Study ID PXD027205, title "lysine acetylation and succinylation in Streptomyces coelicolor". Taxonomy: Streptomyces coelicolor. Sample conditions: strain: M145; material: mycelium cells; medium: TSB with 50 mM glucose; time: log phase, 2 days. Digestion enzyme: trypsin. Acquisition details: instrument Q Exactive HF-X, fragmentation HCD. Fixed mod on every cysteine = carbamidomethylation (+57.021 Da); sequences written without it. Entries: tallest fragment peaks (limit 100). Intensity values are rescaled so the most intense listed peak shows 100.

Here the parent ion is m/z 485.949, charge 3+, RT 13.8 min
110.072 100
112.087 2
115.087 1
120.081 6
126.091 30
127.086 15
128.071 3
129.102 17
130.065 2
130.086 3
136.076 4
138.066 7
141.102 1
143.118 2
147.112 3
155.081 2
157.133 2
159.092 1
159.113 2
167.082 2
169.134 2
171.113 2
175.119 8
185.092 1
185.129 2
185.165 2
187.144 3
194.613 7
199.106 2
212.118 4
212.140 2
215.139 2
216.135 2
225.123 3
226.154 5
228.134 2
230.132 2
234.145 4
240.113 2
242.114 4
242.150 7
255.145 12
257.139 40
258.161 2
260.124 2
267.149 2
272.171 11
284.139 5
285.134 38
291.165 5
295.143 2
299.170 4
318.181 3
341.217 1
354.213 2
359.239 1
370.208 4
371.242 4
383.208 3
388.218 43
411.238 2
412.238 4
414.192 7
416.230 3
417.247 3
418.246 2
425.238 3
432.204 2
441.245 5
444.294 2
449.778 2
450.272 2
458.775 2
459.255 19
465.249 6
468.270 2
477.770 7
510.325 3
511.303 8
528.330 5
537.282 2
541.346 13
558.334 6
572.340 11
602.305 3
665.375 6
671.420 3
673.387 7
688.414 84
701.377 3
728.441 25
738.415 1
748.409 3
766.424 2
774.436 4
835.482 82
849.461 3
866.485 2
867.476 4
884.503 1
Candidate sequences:
- KPWVK(+43.01)TTLAPGSK | 90%
Calculated mass: 1454.8245 Da | Explained intensity: 21% | Backbone bonds with an ion: 11 of 12 | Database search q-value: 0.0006 | Taxon: Streptomyces coelicolor | Neutral mass: 1454.825 Da | Residues whose order the peaks leave open: K1-P2
Matched peaks: 129.102: y1-18, 130.086: y1-17, 147.112: y1, 159.092: Imm-W, 194.613: y4^2, 216.135: y2-18, 226.154: b2, 230.132: y5^2, 234.145: y2, 291.165: y3, 370.208: y4-18, 388.218: y4, 412.238: b3, 441.245: y5-18, 459.255: y5, 511.303: b4, 572.340: y6, 665.375: b5-17, 673.387: y7, 766.424: b6-17, 774.436: y8, 866.485: b7-18, 867.476: b7-17, 884.503: b7